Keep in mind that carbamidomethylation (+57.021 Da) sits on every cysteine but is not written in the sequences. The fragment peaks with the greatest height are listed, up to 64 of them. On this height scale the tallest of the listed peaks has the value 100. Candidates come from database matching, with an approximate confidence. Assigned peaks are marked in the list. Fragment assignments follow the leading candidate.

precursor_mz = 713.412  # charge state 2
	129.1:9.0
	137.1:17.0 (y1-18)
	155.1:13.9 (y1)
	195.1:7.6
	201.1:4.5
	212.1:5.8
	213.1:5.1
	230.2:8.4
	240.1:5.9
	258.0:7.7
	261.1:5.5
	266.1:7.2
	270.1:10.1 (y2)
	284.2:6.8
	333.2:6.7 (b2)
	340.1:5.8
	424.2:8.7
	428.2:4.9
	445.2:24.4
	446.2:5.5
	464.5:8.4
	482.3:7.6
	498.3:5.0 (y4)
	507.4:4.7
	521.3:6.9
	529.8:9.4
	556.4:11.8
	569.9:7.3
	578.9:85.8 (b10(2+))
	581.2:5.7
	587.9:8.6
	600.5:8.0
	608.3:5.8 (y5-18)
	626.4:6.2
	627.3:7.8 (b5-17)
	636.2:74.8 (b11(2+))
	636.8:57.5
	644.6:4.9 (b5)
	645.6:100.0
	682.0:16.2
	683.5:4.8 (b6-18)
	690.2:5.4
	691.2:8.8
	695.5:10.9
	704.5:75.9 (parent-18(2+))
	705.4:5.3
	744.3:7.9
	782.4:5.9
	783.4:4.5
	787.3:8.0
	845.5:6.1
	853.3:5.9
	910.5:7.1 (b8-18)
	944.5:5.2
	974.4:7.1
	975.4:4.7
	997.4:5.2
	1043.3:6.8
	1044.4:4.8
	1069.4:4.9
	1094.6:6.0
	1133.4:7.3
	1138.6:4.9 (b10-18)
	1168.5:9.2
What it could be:
1. R[+10.0083]R[+10.0083]PTLGVQLDDK[+8.0142]	very high, 99%
Mods: a heavy SILAC label on R1, a heavy SILAC label on R2 and a heavy SILAC label on K12 | Calculated mass: 1424.8094 Da | Matched intensity: 39% | Bond coverage: 5 of 11 | Protein's organism: Homo sapiens | Residues the ladder does not order: P3-L5, G6-Q8, L9-D10

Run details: The biological material was derived from Homo sapiens. Which instrument? Orbitrap Fusion. Fragment tolerance: 0.5 m/z.